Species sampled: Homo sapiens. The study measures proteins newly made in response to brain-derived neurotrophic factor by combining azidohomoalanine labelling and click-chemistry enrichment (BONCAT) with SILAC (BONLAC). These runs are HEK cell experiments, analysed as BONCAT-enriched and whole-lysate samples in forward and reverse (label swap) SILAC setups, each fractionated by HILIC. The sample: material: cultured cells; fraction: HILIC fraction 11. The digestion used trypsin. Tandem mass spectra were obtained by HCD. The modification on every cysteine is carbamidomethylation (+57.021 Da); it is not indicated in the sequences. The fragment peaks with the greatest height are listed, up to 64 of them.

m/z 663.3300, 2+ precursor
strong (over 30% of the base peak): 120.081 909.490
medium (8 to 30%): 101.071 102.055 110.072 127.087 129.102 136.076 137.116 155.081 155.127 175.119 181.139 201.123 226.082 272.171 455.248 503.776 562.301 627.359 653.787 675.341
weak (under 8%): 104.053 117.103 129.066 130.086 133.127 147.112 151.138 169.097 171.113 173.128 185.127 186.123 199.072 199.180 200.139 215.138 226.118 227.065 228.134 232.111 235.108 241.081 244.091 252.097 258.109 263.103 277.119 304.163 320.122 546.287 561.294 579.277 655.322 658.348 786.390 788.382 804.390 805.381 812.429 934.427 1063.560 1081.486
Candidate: FDGPPGQQVQPR
Confidence: fairly confident, 90%
Modified residues: none; Elemental formula: C58H88N18O18; Theoretical neutral mass: 1324.6524 Da; Precursor error: -5.2 ppm; Explained intensity: 42%; Bond coverage: 7 of 11; Protein: Pre-mRNA cleavage complex 2 protein Pcf11 (PCF11, O94913); Neutral mass: 1324.645 Da; Order not fixed by the main ion series: F1-D2, G6-Q7, Q8-Q10
Labelled peaks: 120.081 (imm. F); 909.490 (y8); 503.776 (y9 2+); 175.119 (y1); 272.171 (y2); 455.248 (y8 2+); 101.071 (imm. Q); 627.359 (y5); 812.429 (y7); 263.103 (b2); 235.108 (a2); 1063.560 (y10); 320.122 (b3)